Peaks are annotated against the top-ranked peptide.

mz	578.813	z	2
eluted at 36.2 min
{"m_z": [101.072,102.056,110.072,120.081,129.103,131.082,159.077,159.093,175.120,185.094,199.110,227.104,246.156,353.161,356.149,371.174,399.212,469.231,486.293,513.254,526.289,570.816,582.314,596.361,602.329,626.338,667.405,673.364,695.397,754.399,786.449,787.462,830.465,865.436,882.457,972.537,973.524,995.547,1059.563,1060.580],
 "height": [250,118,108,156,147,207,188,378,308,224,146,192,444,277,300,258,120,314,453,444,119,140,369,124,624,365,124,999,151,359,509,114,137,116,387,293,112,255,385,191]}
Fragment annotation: 175.120 (y1 +R); 246.156 (y2 +A); 602.329 (y6); 673.364 (y7 +A); 786.449 (y8 +L); 972.537 (y9 +W); 1059.563 (y10 +S); 185.094 (b2 +PS); 371.174 (b3 +W); 353.161 (b3-18); 159.093 (Imm-W)
Best candidate: PSWLAGLADAR
P(correct): 99%
Modifications: none | Formula: C52H81N15O15 | Explained intensity: 43% | Cleavages seen: 7 of 10 | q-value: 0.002 | Source protein: Single-stranded-DNA-specific exonuclease RecJ (SAMN02745219_03269, A0A1M6LXP3) | Position in protein: 690-700

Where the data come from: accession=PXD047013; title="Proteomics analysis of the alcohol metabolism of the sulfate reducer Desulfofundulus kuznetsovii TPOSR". The sample analysed here came from Desulfofundulus sp. TPOSR. Cell pellets sonicated in Tris-HCl, reduced (DTT), denatured (urea), alkylated (acrylamide), protein aggregation capture on magnetic beads, trypsin digestion, C8 cleanup; nanoLC C18 50 min gradient, Orbitrap Exploris 480 MS/MS, label-free quantification. Recorded for this sample: strain: TPOSR (DSM 110707); genome: GCF_011393055.1; material: cells; treatment: lactate (20 mM) as electron donor; time: mid-exponential phase. Enzyme: trypsin. Spectra were acquired by HCD fragmentation; the instrument was Orbitrap Exploris 480.